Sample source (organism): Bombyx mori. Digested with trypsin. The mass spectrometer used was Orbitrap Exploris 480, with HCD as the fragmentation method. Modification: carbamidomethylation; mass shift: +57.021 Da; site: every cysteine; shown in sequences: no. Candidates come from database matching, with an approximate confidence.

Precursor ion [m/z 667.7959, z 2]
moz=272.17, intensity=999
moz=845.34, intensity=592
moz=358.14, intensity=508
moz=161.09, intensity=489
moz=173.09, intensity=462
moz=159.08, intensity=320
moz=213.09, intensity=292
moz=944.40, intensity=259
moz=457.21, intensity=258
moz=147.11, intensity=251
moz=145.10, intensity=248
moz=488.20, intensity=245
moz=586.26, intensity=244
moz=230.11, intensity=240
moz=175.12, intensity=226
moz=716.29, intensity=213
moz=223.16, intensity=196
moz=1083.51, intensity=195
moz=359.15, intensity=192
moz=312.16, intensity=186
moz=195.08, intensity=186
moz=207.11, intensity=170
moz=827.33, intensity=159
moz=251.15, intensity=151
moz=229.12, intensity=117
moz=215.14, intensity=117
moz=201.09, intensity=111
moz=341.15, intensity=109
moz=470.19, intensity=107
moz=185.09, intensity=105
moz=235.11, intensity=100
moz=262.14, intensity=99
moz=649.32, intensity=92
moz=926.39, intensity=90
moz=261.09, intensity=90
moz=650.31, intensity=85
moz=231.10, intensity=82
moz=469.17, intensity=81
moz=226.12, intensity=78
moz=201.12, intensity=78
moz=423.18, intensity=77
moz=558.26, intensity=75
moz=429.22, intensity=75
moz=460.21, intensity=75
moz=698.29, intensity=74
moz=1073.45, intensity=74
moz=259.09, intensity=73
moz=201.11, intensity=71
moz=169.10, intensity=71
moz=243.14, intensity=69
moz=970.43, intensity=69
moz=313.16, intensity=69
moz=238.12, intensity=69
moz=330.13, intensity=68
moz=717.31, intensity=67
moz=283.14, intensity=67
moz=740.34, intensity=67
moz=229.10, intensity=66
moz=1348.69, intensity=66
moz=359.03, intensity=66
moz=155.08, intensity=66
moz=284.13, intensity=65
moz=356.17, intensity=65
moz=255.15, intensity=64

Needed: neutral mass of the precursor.
Neutral mass: 1333.577 Da; formula: (m/z − 1.00728) × 2.

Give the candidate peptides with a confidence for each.
TGAEEPMEVETAA
P(correct): 99%
Runners-up: -

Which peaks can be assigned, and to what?
- y(2), 161.09
- y(3), 262.14
- b(2), 159.08
- b(3), 230.11
- b(4), 359.15
- b(5), 488.20
- b(7), 716.29
- b(8), 845.34
- b(9), 944.40
- b(10), 1073.45
- b(4)-H2O, 341.15
- b(5)-H2O, 470.19
- b(7)-H2O, 698.29
- b(8)-H2O, 827.33
- b(9)-H2O, 926.39
- a(5), 460.21
- internal AEE, 330.13
- internal EPM, 358.14
- internal PMEV, 457.21
- internal PMEVE, 586.26

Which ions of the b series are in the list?
b2, b3, b4, b5, b7, b8, b9 and b10.